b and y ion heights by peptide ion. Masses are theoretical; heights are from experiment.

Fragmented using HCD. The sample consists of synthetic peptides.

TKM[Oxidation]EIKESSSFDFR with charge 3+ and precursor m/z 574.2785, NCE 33
175.12 [11] y1
230.15 [26] b2
292.64 [2] y4(2+)
322.19 [100] y2
374.21 [2] b6(2+)
377.19 [4] b3
437.21 [13] y3
438.73 [5] b7(2+)
482.24 [4] b8(2+)
506.23 [6] b4
525.76 [1] b9(2+)
551.76 [15] y9(2+)
584.28 [16] y4
608.30 [9] y10(2+)
619.31 [10] b5
671.31 [25] y5
672.83 [4] y11(2+)
700.32 [7] b12(2+)
746.34 [41] y12(2+)
758.35 [24] y6
810.39 [3] y13(2+)
845.38 [38] y7
963.48 [1] b8
974.42 [28] y8
1102.52 [9] y9
1215.60 [3] y10

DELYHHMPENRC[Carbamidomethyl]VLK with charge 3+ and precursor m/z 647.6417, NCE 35
147.11 [71] y1
245.08 [100] b2
260.20 [18] y2
358.16 [27] b3
395.22 [7] y6(2+)
508.27 [16] y8(2+)
519.30 [5] y4
573.79 [13] y9(2+)
642.32 [31] y10(2+)
658.28 [17] b5
710.85 [30] y11(2+)
711.81 [4] b11(2+)
789.44 [10] y6
791.83 [7] b12(2+)
795.34 [17] b6
841.36 [13] b13(2+)
848.92 [7] y13(2+)
918.48 [5] y7
926.38 [9] b7
1015.54 [61] y8
1146.58 [16] y9
1283.63 [7] y10

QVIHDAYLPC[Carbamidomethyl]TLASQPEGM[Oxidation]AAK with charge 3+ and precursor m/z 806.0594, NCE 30
147.11 [3] y1
218.15 [3] y2
228.13 [2] b2
289.19 [4] y3
360.17 [7] y7(2+)
414.21 [3] b7(2+)
470.75 [4] b8(2+)
478.28 [3] b4
493.24 [9] y5
519.27 [5] b9(2+)
593.30 [4] b5
599.29 [3] b10(2+)
622.29 [3] y6
649.81 [5] b11(2+)
664.34 [10] b6
719.34 [86] y7
738.84 [9] y14(2+)
827.40 [35] b7
847.40 [6] y8
934.43 [35] y9
940.49 [100] b8
1005.47 [29] y10
1118.55 [7] y11
1197.57 [3] b10
1219.60 [6] y12
1298.62 [3] b11
1379.63 [1] y13

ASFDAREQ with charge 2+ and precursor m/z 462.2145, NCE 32
147.08 [3] y1
159.08 [14] b2
383.18 [5] y6(2+)
421.17 [2] b4
432.22 [7] y3
503.26 [77] y4
618.28 [100] y5
648.31 [2] b6
765.35 [44] y6
852.38 [18] y7

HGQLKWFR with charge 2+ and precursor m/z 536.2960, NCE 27
175.12 [26] y1
195.09 [59] b2
322.19 [3] y2
323.15 [11] b3
436.23 [19] b4
467.77 [65] y7(2+)
508.27 [26] y3
564.33 [5] b5
636.36 [31] y4
749.45 [26] y5
877.50 [49] y6
934.53 [100] y7

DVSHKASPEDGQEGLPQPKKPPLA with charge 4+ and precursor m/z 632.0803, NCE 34
203.14 [2] y2
215.10 [18] b2
300.19 [11] y3
302.13 [3] b3
363.18 [2] b7(2+)
375.75 [14] y7(2+)
397.24 [100] y4
411.71 [4] b8(2+)
439.19 [7] b4
476.23 [13] b9(2+)
488.30 [55] y9(2+)
525.34 [13] y5
533.74 [13] b10(2+)
544.84 [3] y10(2+)
562.25 [6] b11(2+)
567.29 [8] b5
573.36 [18] y11(2+)
600.99 [6] y17(3+)
626.28 [12] b12(2+)
637.88 [21] y12(2+)
653.43 [3] y6
690.80 [4] b13(2+)
696.38 [2] y20(3+)
701.91 [2] y13(2+)
719.32 [15] b14(2+)
725.36 [15] b7
730.42 [8] y14(2+)
742.06 [2] y21(3+)
750.49 [41] y7
771.07 [5] y22(3+)
775.86 [3] b15(2+)
787.93 [7] y15(2+)
900.98 [2] y17(2+)
951.45 [4] b9
975.60 [15] y9
980.01 [2] y19(2+)
1066.48 [2] b10
1123.50 [2] b11

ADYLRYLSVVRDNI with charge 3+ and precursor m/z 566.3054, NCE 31
187.07 [16] b2
308.67 [9] y5(2+)
310.16 [2] b5(2+)
350.13 [5] b3
358.21 [1] y6(2+)
391.70 [3] b6(2+)
448.24 [2] b7(2+)
491.75 [5] b8(2+)
517.27 [81] y4
616.34 [100] y5
617.85 [13] y10(2+)
619.32 [15] b5
674.39 [24] y11(2+)
715.41 [25] y6
755.92 [63] y12(2+)
782.38 [17] b6
802.44 [42] y7
813.44 [22] y13(2+)
895.47 [12] b7
915.53 [1] y8
982.50 [20] b8
1081.57 [14] b9

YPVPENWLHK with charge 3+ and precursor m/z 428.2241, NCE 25
147.11 [10] y1
261.12 [8] b2
284.17 [10] y2
292.17 [3] y4(2+)
349.19 [4] y5(2+)
360.19 [6] b3
397.26 [10] y3
457.24 [3] b4
462.24 [100] y7(2+)
511.77 [19] y8(2+)
560.30 [16] y9(2+)
583.34 [4] y4
586.29 [4] b5
697.38 [7] y5
700.33 [2] b6
826.42 [4] y6
923.47 [66] y7
1022.54 [3] y8

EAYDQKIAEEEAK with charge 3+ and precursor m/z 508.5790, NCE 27
147.11 [8] y1
201.09 [13] b2
218.15 [23] y2
303.14 [1] y5(2+)
338.66 [7] y6(2+)
347.19 [7] y3
395.20 [3] y7(2+)
459.25 [24] y8(2+)
476.24 [23] y4
479.18 [2] b4
523.28 [32] y9(2+)
580.79 [100] y10(2+)
605.28 [52] y5
662.33 [81] y11(2+)
676.31 [99] y6
697.84 [13] y12(2+)
789.40 [27] y7
848.41 [1] b7
917.49 [6] y8
919.45 [1] b8

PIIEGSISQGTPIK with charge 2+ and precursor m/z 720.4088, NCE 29
147.11 [10] y1
211.14 [100] b2
260.20 [1] y2
324.23 [25] b3
357.25 [26] y3
453.27 [20] b4
458.30 [4] y4
510.29 [3] b5
515.32 [8] y5
597.32 [6] b6
615.34 [4] y12(2+)
643.38 [6] y6
710.41 [1] b7
730.41 [23] y7
797.44 [2] b8
843.49 [9] y8
930.53 [13] y9
982.52 [2] b10
987.55 [57] y10
1083.57 [4] b11
1116.59 [61] y11
1229.67 [78] y12
1342.76 [8] y13

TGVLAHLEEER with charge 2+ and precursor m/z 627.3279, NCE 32
159.08 [20] b2
175.12 [18] y1
258.14 [74] b3
304.16 [33] y2
371.23 [13] b4
406.70 [53] y6(2+)
433.20 [13] y3
442.22 [28] y7(2+)
442.27 [5] b5
498.76 [47] y8(2+)
548.29 [18] y9(2+)
562.25 [32] y4
576.80 [17] y10(2+)
579.32 [14] b6
675.33 [59] y5
692.41 [8] b7
812.39 [100] y6
821.45 [5] b8
883.43 [94] y7
950.49 [8] b9
996.51 [44] y8
1079.54 [3] b10
1095.58 [3] y9
1152.60 [2] y10

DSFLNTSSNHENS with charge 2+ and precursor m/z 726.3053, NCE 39
106.05 [18] y1
203.07 [67] b2
220.09 [5] y2
350.13 [48] b3
463.22 [10] b4
486.19 [100] y4
600.24 [12] y5
687.27 [20] y6
774.30 [32] y7
875.35 [25] y8
989.39 [35] y9
1102.48 [12] y10

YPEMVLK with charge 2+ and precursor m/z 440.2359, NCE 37
147.11 [99] y1
260.20 [100] y2
261.12 [15] b2
358.70 [93] y6(2+)
359.27 [41] y3
390.17 [15] b3
490.31 [59] y4
521.21 [9] b4
619.35 [82] y5
716.40 [69] y6